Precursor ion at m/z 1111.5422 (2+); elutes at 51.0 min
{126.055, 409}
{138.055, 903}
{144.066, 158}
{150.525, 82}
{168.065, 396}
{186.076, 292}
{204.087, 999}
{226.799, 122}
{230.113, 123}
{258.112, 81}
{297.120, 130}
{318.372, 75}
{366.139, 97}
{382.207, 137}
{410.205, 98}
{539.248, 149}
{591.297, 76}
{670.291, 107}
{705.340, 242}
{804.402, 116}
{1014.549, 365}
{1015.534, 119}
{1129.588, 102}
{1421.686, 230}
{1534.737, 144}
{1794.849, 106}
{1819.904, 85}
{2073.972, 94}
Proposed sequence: EQGIEMLYEDPIVNVDTEK
Confidence in the match: good
Other possibilities: none
Molecular formula: C96H152N22O36S | Share of listed intensity explained: 34% | Bonds covered: 9 of 18 | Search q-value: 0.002 | Source protein: monodehydroascorbate reductase (NADH) (OLEA9_A103723, A0A8S0U2B1) | Measured neutral mass: 2221.070 Da | Residues the ladder does not order: E1-Q2, G3-I4, E5-M6, Y8-E9, P11-I12, V15-K19
Fragment ions: 230.113 [a2], 258.112 [b2], 297.120 [b3-H2O], 410.205 [b4-H2O], 539.248 [b5-H2O], 591.297 [y5], 670.291 [b6-H2O], 705.340 [y6], 804.402 [y7], 1014.549 [y9], 1129.588 [y10], 1421.686 [y12], 1534.737 [y13], 1794.849 [y15]

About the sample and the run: Taxon: Olea europaea subsp. europaea. Sample details: strain: cultivar Galega vulgar, embryogenic line; material: conditioned culture medium (secretome). Digestion enzyme: trypsin. Tandem mass spectra were obtained on Orbitrap Exploris 240.